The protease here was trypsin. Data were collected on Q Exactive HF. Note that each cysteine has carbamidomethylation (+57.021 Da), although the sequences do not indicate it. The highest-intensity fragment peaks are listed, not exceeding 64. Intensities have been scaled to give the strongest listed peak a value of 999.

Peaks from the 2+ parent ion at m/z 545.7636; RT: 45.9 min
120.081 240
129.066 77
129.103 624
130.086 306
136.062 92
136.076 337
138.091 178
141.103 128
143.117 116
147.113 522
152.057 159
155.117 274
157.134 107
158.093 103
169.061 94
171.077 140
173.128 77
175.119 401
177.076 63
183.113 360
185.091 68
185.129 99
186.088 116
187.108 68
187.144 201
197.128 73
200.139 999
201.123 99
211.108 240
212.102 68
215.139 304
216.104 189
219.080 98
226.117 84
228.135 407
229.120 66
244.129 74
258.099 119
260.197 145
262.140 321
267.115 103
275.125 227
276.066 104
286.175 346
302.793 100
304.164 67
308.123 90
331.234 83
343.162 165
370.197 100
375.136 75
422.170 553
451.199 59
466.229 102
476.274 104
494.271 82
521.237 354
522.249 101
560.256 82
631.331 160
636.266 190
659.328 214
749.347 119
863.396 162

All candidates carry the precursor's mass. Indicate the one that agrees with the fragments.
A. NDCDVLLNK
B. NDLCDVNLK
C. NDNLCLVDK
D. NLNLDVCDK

NLNLDVCDK, option D.

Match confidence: 0.99
Annotated peaks: {"129.103": "y1-H2O", "130.086": "y1-NH3", "147.113": "y1", "200.139": "a2", "211.108": "b2-NH3", "228.135": "b2", "244.129": "y2-H2O", "262.140": "y2", "343.162": "internal-NLD", "375.136": "internal-DVC", "422.170": "y3", "521.237": "y4", "636.266": "y5", "749.347": "y6", "863.396": "y7"}